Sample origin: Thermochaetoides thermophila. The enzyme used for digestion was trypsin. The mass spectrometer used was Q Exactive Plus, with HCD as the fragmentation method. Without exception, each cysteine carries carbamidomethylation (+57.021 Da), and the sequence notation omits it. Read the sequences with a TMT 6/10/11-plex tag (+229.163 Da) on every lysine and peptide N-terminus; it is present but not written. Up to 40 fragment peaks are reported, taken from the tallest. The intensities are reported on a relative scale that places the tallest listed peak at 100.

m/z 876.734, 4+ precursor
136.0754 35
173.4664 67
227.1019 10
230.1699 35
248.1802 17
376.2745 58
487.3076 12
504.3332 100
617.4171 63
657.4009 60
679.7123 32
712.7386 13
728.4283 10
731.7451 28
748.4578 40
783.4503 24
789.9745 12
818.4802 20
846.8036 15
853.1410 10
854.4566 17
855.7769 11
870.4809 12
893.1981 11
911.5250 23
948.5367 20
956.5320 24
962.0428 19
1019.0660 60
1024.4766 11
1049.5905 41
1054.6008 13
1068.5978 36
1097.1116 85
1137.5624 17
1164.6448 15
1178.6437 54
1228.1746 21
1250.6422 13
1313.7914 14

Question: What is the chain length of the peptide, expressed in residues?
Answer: 26 residues in total.

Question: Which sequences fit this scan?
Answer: VHYVLDKPPAGWTGGVGYVTAEMIQK (prob. 0.99)

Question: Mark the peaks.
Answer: y1 (376.2745), y2 (504.3332), y3 (617.4171), y4 (748.4578), y6 (948.5367), y7 (1049.5905), b4 (728.4283), b6 (956.5320), b7 (1313.7914), b7++ (657.4009), b10++ (789.9745), b11++ (818.4802), b12++ (911.5250), b13++ (962.0428), b15++ (1019.0660), b15+++ (679.7123), b16++ (1068.5978), b16+++ (712.7386), b17++ (1097.1116), b17+++ (731.7451), b18++ (1178.6437), b19++ (1228.1746), y2-NH3 (487.3076), imm Y (136.0754), intact tag (230.1699)

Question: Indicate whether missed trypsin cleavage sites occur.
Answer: No.

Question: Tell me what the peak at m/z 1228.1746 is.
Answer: m/z 1228.1746 = b19++; the first 19 residues (VHYVLDKPPAGWTGGVGYV), charge 2+.